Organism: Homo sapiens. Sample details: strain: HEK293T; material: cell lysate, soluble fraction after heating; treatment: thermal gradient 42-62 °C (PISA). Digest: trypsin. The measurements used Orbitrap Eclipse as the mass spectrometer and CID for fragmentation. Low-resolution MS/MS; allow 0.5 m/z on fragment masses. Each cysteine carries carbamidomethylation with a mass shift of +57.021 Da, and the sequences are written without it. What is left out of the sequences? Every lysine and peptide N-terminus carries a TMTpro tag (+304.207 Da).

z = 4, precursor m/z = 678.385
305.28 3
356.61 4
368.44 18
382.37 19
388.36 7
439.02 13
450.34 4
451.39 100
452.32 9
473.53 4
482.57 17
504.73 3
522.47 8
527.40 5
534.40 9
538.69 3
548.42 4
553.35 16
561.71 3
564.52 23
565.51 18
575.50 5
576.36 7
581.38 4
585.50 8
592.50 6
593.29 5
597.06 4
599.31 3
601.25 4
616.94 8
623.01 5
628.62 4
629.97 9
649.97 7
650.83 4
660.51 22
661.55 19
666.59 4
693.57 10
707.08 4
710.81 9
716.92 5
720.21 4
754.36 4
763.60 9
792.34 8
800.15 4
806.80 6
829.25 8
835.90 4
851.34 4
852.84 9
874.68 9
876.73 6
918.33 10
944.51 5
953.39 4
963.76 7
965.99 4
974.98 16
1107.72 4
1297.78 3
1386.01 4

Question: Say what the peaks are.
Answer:
- y1, 451.39
- y2, 564.52
- y3, 693.57
- y7²⁺, 575.50
- y13²⁺, 874.68
- y14²⁺, 918.33
- y15²⁺, 974.98
- b2, 553.35
- b4, 763.60
- b4²⁺, 382.37
- b5, 876.73
- b5²⁺, 439.02
- b6, 963.76
- b6²⁺, 482.57
- b13-H2O²⁺, 829.25
- y1 M+1, 452.32

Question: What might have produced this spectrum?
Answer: TM(ox)PILSPGNTQTLTELELK
Reliability: 99%

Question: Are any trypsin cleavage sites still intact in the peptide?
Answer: None were missed.

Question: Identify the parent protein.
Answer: Nuclear pore complex protein Nup85 (NUP85, Q9BW27), residues 239 to 257.

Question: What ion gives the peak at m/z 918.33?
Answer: m/z 918.33 represents y14²⁺, namely the last 14 residues (SPGNTQTLTELELK), charge 2+.